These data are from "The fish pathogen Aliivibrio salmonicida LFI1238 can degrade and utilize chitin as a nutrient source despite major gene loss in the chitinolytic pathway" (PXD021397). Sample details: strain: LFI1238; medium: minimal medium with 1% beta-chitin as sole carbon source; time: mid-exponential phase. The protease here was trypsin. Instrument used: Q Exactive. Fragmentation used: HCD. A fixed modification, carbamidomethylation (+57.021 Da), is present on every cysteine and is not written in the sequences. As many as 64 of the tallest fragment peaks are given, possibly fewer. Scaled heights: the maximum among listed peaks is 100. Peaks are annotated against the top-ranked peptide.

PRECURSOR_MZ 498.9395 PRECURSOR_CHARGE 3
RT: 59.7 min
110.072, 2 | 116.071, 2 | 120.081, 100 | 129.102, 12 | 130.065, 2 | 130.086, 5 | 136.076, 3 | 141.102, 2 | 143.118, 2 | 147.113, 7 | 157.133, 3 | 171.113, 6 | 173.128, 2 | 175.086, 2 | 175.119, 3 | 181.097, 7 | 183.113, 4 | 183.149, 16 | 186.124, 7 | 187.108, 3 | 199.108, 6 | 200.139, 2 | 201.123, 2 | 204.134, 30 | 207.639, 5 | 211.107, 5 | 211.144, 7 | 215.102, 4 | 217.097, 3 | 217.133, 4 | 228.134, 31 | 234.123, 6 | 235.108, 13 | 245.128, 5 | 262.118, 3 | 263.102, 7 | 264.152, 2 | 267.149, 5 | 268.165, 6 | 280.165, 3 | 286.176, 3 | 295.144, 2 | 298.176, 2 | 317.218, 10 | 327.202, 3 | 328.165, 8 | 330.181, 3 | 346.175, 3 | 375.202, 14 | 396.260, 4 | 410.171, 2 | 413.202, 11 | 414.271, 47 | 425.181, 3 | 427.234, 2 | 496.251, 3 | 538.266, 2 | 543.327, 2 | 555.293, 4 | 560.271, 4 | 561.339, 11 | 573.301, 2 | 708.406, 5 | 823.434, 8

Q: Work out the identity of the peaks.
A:
- Imm-F, 120.081
- y1-H2O+, 129.102
- y1-NH3+, 130.086
- internal LG-CO, 143.118
- y1+, 147.113
- internal LG, 171.113
- internal TV-CO, 173.128
- internal PT-H2O, 181.097
- internal TV-H2O, 183.113
- internal PL-CO, 183.149
- y2-H2O+, 186.124
- y2-NH3+, 187.108
- internal PT, 199.108
- a2+, 200.139
- internal TV, 201.123
- y2+, 204.134
- y4++, 207.639
- b2-NH3+, 211.107
- internal PL, 211.144
- internal VD, 215.102
- internal FP-CO, 217.133
- b2+, 228.134
- internal NF-CO, 234.123
- internal DF-CO, 235.108
- internal FP, 245.128
- internal NF, 262.118
- internal DF, 263.102
- internal FF-CO, 267.149
- internal PLG, 268.165
- internal PTV-H2O, 280.165
- internal FF, 295.144
- internal PTV, 298.176
- y3+, 317.218
- internal FPT-H2O, 328.165
- internal FPT, 346.175
- b3+, 375.202
- y4-H2O+, 396.260
- internal DFF, 410.171
- internal PTVD, 413.202
- y4+, 414.271
- b5-H2O+, 555.293
- internal PTVDF, 560.271
- y5+, 561.339
- b5+, 573.301
- y6+, 708.406
- y7+, 823.434

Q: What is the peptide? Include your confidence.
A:
#1 INFPTVDFFPLGK (0.99)

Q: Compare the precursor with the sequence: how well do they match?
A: With a calculated m/z of 498.9379, the error comes to +3.2 ppm.